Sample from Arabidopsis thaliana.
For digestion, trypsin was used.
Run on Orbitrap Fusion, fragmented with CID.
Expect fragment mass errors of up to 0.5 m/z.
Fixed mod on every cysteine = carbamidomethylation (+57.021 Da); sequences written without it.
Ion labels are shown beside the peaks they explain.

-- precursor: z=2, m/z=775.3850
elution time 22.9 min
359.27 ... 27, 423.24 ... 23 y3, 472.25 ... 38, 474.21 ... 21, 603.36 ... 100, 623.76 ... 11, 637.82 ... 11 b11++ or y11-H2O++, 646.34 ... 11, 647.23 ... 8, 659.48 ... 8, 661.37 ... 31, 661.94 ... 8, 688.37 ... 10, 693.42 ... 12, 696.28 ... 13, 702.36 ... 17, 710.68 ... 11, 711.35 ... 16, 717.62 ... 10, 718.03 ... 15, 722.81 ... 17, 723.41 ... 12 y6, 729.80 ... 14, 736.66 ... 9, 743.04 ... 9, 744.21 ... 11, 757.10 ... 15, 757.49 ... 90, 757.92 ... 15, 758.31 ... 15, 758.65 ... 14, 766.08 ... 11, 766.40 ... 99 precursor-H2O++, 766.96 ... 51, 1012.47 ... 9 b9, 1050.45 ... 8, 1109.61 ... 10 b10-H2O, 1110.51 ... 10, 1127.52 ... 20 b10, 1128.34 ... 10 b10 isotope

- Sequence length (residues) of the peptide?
  Its length is 13 residues.

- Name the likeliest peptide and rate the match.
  {"EKNEAVRGQDFEK": "99%"}

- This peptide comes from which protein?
  Chaperone protein ClpC1, chloroplastic (CLPC1, Q9FI56), residues 520 to 532.

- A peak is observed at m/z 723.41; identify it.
  Peak at m/z 723.41, assigned y6: the last 6 residues (GQDFEK), charge 1+.